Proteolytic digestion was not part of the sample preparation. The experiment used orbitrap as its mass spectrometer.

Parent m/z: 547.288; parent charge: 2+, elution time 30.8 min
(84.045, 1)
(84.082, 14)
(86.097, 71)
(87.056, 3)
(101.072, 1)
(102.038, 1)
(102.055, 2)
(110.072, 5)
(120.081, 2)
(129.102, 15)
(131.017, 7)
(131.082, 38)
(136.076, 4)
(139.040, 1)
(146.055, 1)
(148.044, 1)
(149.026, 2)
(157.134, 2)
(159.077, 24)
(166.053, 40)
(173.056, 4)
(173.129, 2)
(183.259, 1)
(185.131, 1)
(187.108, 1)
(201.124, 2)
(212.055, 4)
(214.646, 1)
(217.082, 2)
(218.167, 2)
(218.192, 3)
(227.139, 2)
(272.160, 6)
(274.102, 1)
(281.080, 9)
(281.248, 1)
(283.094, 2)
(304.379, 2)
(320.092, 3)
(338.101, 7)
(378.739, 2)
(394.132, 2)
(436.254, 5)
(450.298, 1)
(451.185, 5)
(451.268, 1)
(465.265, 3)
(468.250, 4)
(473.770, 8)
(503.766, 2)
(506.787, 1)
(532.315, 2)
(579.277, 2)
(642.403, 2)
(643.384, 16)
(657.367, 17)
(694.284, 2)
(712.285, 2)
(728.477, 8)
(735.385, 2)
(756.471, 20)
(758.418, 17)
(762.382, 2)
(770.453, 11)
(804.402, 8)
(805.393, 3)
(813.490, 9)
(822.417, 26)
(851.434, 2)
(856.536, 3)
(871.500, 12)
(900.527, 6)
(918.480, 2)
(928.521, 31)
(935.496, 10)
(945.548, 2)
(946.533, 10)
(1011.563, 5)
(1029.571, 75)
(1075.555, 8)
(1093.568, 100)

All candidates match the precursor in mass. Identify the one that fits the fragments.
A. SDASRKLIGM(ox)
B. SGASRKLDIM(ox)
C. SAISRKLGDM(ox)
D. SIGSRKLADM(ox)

Candidate C. Matches among the b and y ions: 7 for A, 3 for B, 17 for C and 6 for D.

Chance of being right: 99%
Explained peaks:
precursor+ 1093.568
imm(L/I) 86.097
y1+ 166.053
a2+ 131.082
b9+ 928.521
y7+ 822.417
b2+ 159.077
b7+ 756.471
y7-CH4SO+ 758.418
b6+ 643.384
imm(K-NH3) 84.082
y8-CH4SO+ 871.500
y8+ 935.496
y2+ 281.080
b8+ 813.490
a7+ 728.477
y7-H2O+ 804.402
y3+ 338.101
a9+ 900.527
b3+ 272.160
y8-CH4SO++ 436.254
y4+ 451.185
int(GD) 173.056
y8++ 468.250
y7-NH3+ 805.393
y3-H2O+ 320.092
y2-CH4SO+ 217.082
int(IS) 201.124
y9++ 503.766
y1-CH4SO+ 102.055
y8-NH3+ 918.480
y6+ 735.385
b7++ 378.739
y5+ 579.277
int(IS-CO) 173.129
y3-CH4SO+ 274.102
y1-H2O+ 148.044